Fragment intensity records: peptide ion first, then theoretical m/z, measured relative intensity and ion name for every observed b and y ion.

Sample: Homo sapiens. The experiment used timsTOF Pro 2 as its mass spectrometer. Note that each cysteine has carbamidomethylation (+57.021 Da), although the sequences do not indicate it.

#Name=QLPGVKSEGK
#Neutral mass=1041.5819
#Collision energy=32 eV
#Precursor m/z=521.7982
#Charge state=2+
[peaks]
(333.177 61) <y3>
(420.209 492) <y4>
(548.304 573) <y5>
(647.372 233) <y6>
(704.394 431) <y7>
(801.446 999) <y8>
(839.462 56) <b8>

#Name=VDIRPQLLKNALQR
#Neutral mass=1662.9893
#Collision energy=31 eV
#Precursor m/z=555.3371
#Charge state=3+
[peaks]
(303.178 143) <y2>
(355.203 147) <b6^2>
(365.222 162) <y6^2>
(411.745 213) <b7^2>
(416.262 75) <y3>
(421.764 26) <y7^2>
(484.288 29) <b4>
(487.299 145) <y4>
(581.341 72) <b5>
(589.356 215) <b10^2>
(590.862 149) <y10^2>
(601.342 999) <y5>
(624.875 121) <b11^2>
(668.912 48) <y11^2>
(681.417 99) <b12^2>
(709.399 158) <b6>
(725.454 132) <y12^2>
(729.437 156) <y6>
(782.968 162) <y13^2>
(822.483 171) <b7>
(842.521 24) <y7>
(935.567 83) <b8>
(955.605 116) <y8>
(1180.716 22) <y10>
(1336.817 90) <y11>

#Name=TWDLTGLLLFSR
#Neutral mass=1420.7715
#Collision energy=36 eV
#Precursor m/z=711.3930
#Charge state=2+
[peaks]
(288.134 298) <b2>
(403.161 656) <b3>
(409.219 298) <y3>
(522.303 835) <y4>
(635.388 581) <y5>
(748.472 626) <y6>
(805.493 403) <y7>
(906.541 671) <y8>
(1019.625 999) <y9>
(1134.652 388) <y10>

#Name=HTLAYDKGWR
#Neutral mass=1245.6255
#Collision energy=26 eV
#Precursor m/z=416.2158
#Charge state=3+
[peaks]
(239.114 333) <b2>
(273.661 397) <y4^2>
(331.174 220) <y5^2>
(352.198 347) <b3>
(361.198 198) <y2>
(412.706 213) <y6^2>
(415.214 170) <b7^2>
(418.220 999) <y3>
(423.235 361) <b4>
(504.767 163) <y8^2>
(546.315 652) <y4>
(661.342 439) <y5>
(701.325 78) <b6>
(824.405 177) <y6>
(886.442 78) <b8>
(895.442 71) <y7>

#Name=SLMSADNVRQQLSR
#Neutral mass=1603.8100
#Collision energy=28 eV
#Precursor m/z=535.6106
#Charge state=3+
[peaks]
(500.786 777) <y8^2>
(593.818 411) <y10^2>
(631.352 511) <y5>
(637.334 744) <y11^2>
(702.854 999) <y12^2>

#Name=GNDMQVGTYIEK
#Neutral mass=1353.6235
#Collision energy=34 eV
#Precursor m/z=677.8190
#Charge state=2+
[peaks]
(276.155 373) <y2>
(287.099 859) <b3>
(389.239 868) <y3>
(418.139 215) <b4>
(546.198 336) <b5>
(552.303 812) <y4>
(645.266 196) <b6>
(653.350 103) <y5>
(710.372 999) <y6>
(809.440 523) <y7>
(937.499 476) <y8>
(1068.539 196) <y9>
(1183.566 215) <y10>